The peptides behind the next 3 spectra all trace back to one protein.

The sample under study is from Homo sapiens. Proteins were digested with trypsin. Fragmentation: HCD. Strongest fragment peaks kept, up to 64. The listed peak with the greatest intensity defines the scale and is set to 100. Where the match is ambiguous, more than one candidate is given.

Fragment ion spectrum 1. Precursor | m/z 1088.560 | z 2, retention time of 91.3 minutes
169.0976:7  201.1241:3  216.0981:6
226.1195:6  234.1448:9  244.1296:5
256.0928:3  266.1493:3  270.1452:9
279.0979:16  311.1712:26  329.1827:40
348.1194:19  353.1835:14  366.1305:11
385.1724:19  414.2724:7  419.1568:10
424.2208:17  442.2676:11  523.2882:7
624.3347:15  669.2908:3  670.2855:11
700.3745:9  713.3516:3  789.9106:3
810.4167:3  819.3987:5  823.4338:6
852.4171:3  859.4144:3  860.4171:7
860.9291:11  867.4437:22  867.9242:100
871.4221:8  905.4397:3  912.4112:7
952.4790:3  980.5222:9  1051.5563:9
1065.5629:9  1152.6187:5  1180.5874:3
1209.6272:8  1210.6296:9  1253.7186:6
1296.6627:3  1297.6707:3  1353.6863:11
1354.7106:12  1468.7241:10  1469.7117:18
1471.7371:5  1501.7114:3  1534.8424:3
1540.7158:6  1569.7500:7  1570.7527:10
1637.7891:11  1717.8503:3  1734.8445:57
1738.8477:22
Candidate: ISQIPPASAMDIEFQQSVSK
Confidence: 90%
What each peak is:
169.10  internal PA
201.12  b2
216.10  internal SQ
234.14  y2
266.15  internal PPA
311.17  b3-18
329.18  b3
353.18  internal PPAS
414.27  a4
424.22  internal PPASA
442.27  b4
819.40  y15(2+)
823.43  y7
859.41  y16-17(2+)
867.92  y16(2+)
952.48  y8
1065.56  y9
1180.59  y10
1353.69  b13
1469.71  y13
1637.79  y15
1734.84  y16
1738.85  b16-18

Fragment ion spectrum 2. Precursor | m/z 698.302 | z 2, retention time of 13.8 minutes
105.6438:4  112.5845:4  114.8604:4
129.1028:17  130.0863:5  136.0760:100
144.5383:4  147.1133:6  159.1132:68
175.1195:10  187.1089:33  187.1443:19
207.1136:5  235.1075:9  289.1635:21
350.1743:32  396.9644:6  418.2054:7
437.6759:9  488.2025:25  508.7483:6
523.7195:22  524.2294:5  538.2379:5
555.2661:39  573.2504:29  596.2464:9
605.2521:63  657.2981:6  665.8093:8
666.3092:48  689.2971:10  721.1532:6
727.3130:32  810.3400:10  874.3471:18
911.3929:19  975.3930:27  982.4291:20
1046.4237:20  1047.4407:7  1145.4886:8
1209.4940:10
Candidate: SVYATM(+15.99)GDHENR
Confidence: 99%
What each peak is:
136.08  Y immonium
159.11  a2
175.12  y1
187.11  b2
207.11  internal YA-28
235.11  internal YA
289.16  y2
350.17  b3
418.21  y3
437.68  y7(2+)
488.20  y8(2+)
523.72  y9(2+)
538.24  y4-17
555.27  y4
573.25  y10-64(2+)
596.25  y10-18(2+)
605.25  y10(2+)
689.30  precursor-18(2+)
727.31  y6
874.35  y7
911.39  y8-64
975.39  y8
982.43  y9-64
1046.42  y9
1209.49  y10

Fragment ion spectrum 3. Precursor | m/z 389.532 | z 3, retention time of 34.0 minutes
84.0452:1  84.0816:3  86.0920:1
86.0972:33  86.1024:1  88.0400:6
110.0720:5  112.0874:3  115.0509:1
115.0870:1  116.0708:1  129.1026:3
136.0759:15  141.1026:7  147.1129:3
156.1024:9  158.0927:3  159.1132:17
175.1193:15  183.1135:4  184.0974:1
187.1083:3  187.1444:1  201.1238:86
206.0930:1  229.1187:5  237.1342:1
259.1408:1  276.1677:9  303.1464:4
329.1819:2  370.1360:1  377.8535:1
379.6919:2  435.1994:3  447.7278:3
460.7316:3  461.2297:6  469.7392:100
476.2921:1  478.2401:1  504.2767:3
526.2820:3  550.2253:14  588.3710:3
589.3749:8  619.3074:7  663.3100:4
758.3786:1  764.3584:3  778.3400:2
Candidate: DIYRDDITR
Confidence: 99%
What each peak is:
86.10  L/I immonium
88.04  a1
112.09  R-17 immonium
136.08  Y immonium
158.09  y1-17
175.12  y1
201.12  a2
229.12  b2
259.14  y2-17
276.17  y2
379.69  y6-17(2+)
435.20  internal YRD
460.73  y7-18(2+)
461.23  y7-17(2+)
469.74  y7(2+)
504.28  y4
526.28  y8(2+)
550.23  internal YRDD
619.31  y5
663.31  b5
758.38  y6-17
778.34  b6

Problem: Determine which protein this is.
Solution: Msx2-interacting protein (SPEN, Q96T58).